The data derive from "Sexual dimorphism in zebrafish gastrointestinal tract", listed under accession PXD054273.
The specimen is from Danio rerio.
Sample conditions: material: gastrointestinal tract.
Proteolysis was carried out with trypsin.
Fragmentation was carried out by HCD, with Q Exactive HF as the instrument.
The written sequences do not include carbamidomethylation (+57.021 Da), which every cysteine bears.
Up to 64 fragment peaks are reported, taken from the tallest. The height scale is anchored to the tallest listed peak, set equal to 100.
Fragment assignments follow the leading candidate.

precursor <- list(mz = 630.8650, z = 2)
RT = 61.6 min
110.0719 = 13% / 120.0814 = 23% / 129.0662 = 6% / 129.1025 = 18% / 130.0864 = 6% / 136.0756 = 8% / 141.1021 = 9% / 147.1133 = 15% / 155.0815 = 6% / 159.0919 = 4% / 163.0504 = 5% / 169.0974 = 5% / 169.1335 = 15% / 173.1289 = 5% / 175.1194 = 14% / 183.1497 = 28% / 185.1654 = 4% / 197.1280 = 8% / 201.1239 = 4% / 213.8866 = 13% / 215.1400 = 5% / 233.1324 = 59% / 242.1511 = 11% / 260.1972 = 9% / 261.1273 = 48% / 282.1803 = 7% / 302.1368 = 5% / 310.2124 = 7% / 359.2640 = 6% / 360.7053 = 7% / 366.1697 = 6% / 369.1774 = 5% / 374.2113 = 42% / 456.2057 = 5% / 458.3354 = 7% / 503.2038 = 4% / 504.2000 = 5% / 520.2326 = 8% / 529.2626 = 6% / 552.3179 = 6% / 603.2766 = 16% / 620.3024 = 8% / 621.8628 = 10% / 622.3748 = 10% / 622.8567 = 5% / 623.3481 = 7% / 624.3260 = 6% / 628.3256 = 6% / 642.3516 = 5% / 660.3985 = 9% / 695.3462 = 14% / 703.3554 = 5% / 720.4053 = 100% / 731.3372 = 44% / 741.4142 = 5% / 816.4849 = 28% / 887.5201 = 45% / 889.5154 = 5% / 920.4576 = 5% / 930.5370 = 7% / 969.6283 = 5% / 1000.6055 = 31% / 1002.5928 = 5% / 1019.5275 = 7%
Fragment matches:
* 129.1025 = y1-H2O
* 130.0864 = y1-NH3
* 147.1133 = y1
* 197.1280 = b2-CH4SO
* 233.1324 = a2
* 242.1511 = int LAG
* 260.1972 = y2
* 261.1273 = b2
* 302.1368 = int VSD
* 310.2124 = b3-CH4SO
* 359.2640 = y3
* 374.2113 = b3
* 458.3354 = y4
* 621.8628 = precursor-H2O++
* 660.3985 = y6
* 816.4849 = y8
* 887.5201 = y9
* 1000.6055 = y10
Rank 1: M[+15.9949]LLAGVSDVVLK - 0.99
Modifications: oxidation on M1; Chemical formula: C56H101N13O17S; Theoretical neutral mass: 1259.7159 Da; Intensity explained: 43%; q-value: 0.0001; From protein: Rap1 GTPase-GDP dissociation stimulator 1 isoform X1 (rap1gds1, A0AC58G1P4); Position in protein: 398-409; Neutral mass: 1259.715 Da